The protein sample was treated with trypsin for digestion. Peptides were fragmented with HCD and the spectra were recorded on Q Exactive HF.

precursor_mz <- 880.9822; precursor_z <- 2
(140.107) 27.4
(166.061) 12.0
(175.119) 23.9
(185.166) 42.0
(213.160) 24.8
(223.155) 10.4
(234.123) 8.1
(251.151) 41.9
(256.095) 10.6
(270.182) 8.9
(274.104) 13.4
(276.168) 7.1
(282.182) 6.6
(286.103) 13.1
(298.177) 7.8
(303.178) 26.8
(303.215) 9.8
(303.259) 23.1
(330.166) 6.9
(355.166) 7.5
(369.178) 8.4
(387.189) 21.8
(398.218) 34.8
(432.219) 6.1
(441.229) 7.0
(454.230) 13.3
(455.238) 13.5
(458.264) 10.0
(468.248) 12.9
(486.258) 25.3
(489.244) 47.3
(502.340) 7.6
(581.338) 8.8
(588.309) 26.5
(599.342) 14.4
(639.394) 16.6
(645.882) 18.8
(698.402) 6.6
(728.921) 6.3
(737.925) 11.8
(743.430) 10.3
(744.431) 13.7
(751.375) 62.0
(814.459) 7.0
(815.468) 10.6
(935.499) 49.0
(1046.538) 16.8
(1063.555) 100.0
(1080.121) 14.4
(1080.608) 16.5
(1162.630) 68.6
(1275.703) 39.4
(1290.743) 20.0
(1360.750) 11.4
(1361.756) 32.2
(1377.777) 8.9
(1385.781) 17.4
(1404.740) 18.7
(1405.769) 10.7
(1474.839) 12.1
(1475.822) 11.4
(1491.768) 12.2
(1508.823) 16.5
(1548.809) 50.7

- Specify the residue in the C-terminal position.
  Arginine [R].

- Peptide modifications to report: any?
  Yes. Reportable: propionylation on K9.

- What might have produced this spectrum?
    VIGSELVQK[Propionyl]YVGEGAR: very likely, 90%

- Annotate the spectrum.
  y(1) 175.119; y(3) 303.178; y(4) 432.219; y(5) 489.244; y(6) 588.309; y(7) 751.375; y(8) 935.499; y(8)²⁺ 468.248; y(9) 1063.555; y(10) 1162.630; y(11) 1275.703; y(12) 1404.740; y(13) 1491.768; y(14) 1548.809; b(2) 213.160; b(3) 270.182; b(5) 486.258; b(6) 599.342; b(7) 698.402; y(9)-NH3 1046.538; b(6)-H2O 581.338; a(2) 185.166; a(5) 458.264; internal GSE-H2O 256.095; internal GSE 274.104; internal SEL 330.166; internal IGSE 387.189

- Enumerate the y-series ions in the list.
  y1, y3, y4, y5, y6, y7, y8, y9, y10, y11, y12, y13 and y14.

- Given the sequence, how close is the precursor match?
  +1.7 ppm, based on a calculated m/z of 880.9807.